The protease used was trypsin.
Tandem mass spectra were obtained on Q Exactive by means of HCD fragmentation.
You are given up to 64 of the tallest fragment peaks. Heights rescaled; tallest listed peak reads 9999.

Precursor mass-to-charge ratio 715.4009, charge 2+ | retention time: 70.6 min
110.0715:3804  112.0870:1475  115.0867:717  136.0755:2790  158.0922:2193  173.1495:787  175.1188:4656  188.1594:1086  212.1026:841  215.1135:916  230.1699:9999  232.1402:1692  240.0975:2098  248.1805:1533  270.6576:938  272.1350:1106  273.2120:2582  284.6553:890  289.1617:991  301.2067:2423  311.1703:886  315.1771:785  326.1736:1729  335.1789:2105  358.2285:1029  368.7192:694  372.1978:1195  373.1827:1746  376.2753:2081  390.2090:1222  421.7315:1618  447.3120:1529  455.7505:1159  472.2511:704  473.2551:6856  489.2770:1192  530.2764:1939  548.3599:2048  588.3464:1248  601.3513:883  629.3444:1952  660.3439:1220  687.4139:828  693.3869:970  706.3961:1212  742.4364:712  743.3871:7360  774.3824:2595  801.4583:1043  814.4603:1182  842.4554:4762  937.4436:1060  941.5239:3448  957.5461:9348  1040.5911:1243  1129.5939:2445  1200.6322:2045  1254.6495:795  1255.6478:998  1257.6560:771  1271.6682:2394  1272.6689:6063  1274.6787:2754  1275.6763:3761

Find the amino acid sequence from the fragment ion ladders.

The precursor at m/z 715.4009, charge 2+, has a neutral mass of 1428.787 Da.

y series, C-terminal end first, starting from the mass of water plus a proton (19.018):
y1 175.1188: +156.1010 = R
y2 232.1402: +57.0214 = G
y3 289.1617: +57.0215 = G
y4 390.2090: +101.0473 = T
y5 489.2770: +99.0680 = V
y6 588.3464: +99.0694 = V
y7 687.4139: +99.0675 = V
y8 801.4583: +114.0444 = N
y? 957.5461: +156.0878 = a gap consistent with R, or G + V
y? 1129.5939: +172.0478 = a gap consistent with D + G
Delta (MH+ - last y): 300.20 = A with the terminal +229.16

The b series goes from the N-terminus, and its starting value is a proton (1.007):
b1 301.2067: +300.1994 = A with the terminal +229.16
b2 358.2285: +57.0218 = G
b3 473.2551: +115.0266 = D
b4 530.2764: +57.0213 = G
b5 629.3444: +99.0680 = V
b6 743.3871: +114.0427 = N
b7 842.4554: +99.0683 = V
b8 941.5239: +99.0685 = V
b9 1040.5911: +99.0672 = V

Match: (tmt)-AGDGVNVVVTGGR, calculated mass 1428.789 Da.

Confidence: firm
Labelled peaks: 112.0870 -> Imm-R-NH3, 158.0922 -> y1-NH3, 175.1188 -> y1, 215.1135 -> y2-NH3, 230.1699 -> whole tag, 232.1402 -> y2, 272.1350 -> y3-NH3, 273.2120 -> a1, 289.1617 -> y3, 301.2067 -> b1, 358.2285 -> b2, 372.1978 -> y4-H2O, 373.1827 -> y4-NH3, 390.2090 -> y4, 472.2511 -> y5-NH3, 473.2551 -> b3, 489.2770 -> y5, 530.2764 -> b4, 588.3464 -> y6, 601.3513 -> a5, 629.3444 -> b5, 687.4139 -> y7, 706.3961 -> prec-H2O²⁺, 743.3871 -> b6, 801.4583 -> y8, 814.4603 -> a7, 842.4554 -> b7, 941.5239 -> b8, 957.5461 -> y10, 1040.5911 -> b9, 1129.5939 -> y12